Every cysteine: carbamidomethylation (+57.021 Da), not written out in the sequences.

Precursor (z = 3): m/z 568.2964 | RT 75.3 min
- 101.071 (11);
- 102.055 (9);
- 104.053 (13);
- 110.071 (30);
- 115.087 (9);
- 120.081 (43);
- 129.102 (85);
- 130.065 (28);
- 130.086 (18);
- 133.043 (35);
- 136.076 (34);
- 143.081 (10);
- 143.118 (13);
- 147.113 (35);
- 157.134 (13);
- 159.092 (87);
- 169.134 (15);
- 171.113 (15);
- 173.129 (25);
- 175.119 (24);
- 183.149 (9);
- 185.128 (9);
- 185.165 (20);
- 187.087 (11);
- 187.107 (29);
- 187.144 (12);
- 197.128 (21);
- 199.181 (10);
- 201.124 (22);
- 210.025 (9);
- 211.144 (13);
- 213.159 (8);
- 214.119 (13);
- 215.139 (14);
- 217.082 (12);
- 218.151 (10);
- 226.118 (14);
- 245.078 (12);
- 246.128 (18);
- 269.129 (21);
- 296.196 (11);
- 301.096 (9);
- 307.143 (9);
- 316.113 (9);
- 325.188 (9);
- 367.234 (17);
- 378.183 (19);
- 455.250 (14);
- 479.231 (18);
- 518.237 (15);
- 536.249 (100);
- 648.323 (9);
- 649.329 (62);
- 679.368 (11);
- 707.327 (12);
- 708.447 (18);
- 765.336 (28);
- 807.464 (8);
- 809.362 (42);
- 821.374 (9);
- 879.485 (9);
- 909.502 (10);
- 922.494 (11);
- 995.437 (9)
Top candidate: VNKPVVAWCIGTCAK, probability 99%
Modified residues: only the fixed ones | Explained intensity: 48% | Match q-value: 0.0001 | Protein: ATP citrate synthase (DPMN_191345, A0A9D3XZ28) | Residues: 69-83 | Measured neutral mass: 1701.867 Da | Order not shown by the fragments: V1-N2, K3-A7
What each peak is:
129.102 → y1-H2O
130.086 → y1-NH3
133.043 → imm(C(cam))
147.113 → y1
159.092 → imm(W)
201.124 → y2-NH3
214.119 → b2
218.151 → y2
296.196 → int. PVV
325.188 → b3-NH3
367.234 → int. PVVA
378.183 → y3
479.231 → y4
518.237 → y5-H2O
536.249 → y5
649.329 → y6
708.447 → b7
809.362 → y7
995.437 → y8

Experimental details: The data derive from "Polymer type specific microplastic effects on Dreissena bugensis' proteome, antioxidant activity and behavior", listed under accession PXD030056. Organism: Dreissena rostriformis bugensis. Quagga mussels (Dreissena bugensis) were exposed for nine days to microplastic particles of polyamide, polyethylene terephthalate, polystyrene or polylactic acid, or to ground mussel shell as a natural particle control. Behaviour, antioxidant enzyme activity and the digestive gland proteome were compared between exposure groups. Sample details: material: digestive gland. Protease for the digest: trypsin. MS/MS acquired on Q Exactive HF-X.